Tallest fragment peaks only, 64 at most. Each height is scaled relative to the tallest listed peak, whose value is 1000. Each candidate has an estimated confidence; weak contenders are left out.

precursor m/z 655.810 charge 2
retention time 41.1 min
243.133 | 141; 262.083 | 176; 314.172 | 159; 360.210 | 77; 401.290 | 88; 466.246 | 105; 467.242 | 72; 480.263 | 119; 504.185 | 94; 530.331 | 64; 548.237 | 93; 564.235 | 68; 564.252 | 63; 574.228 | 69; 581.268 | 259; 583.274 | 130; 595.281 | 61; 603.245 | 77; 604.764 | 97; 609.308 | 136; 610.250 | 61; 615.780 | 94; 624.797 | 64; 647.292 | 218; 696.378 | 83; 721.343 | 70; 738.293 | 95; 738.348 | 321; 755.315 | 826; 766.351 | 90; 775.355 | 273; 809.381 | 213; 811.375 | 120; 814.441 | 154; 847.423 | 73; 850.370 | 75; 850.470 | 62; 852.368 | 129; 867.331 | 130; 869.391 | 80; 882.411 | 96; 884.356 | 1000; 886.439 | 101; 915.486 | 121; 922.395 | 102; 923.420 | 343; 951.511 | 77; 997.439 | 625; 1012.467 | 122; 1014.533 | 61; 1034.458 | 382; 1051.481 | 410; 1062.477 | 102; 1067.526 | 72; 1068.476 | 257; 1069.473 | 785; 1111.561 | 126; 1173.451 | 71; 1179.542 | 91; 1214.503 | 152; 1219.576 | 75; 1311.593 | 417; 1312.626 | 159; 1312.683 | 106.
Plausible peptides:
- ELALEC[Propionamide]DYQR, probability 99%
Mods: propionamide on C6; Elemental formula: C55H87N15O20S; Calculated mass: 1309.5973 Da; Backbone bonds with an ion: 6 of 9; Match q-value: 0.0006; From protein: Atypical kinase COQ8A, mitochondrial (COQ8A, Q8NI60); Residues: 401-410
Matched peaks: 466.246 = y3 | 581.268 = y4 | 755.315 = y5 | 884.356 = y6 | 997.439 = y7 | 1068.476 = y8 | 243.133 = b2 | 314.172 = b3 | 564.235 = y4-NH3 | 738.293 = y5-NH3 | 867.331 = y6-NH3 | 647.292 = precursor-NH3^2

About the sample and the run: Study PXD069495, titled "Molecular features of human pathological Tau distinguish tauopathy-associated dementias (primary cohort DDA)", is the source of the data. Sample organism: Homo sapiens. The sample: material: cerebral cortex; clinical group: chronic traumatic encephalopathy; extract: sarkosyl-insoluble fraction. Proteins were digested with trypsin. The instrument in this experiment was timsTOF Pro.